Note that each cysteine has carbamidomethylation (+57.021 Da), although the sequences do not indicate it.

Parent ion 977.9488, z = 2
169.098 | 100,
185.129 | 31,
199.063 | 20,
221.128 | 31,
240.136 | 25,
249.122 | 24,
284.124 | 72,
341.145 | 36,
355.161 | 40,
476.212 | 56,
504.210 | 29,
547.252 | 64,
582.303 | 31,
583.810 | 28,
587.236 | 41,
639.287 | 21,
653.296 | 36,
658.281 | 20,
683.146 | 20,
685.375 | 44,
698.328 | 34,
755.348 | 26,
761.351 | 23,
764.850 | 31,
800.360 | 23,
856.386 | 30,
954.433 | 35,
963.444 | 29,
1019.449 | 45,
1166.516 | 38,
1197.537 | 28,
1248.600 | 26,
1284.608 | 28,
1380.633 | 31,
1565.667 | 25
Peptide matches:
1. APADGYTLFYGTHGTQAAN 0.90
Calculated monoisotopic mass: 1953.8857 Da | Precursor mass error: -1.4 ppm | Explained intensity: 41% | Bond coverage: 8 of 18 | Source protein: Extra-cytoplasmic solute receptor (bug, Q1LDG7) | Location: 86-104 | Protein's organism: Cupriavidus metallidurans | Cleavage: one end was not made by the enzyme
Peaks accounted for: b2 = 169.098 | b3 = 240.136 | internal PAD = 284.124 | internal PADG = 341.145 | b4 = 355.161 | internal PADGY = 504.210 | b7-H2O = 658.281 | y7 = 698.328 | y9 = 856.386 | y10 = 1019.449 | y11 = 1166.516 | y13 = 1380.633

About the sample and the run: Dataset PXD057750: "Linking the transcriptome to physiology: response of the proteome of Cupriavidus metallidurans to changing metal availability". The sample is from Cupriavidus metallidurans CH34. Conditions of this sample: medium: Tris-buffered mineral salt medium with sodium gluconate. The protease here was trypsin. Spectra were acquired by HCD fragmentation; the instrument was Orbitrap Exploris 480.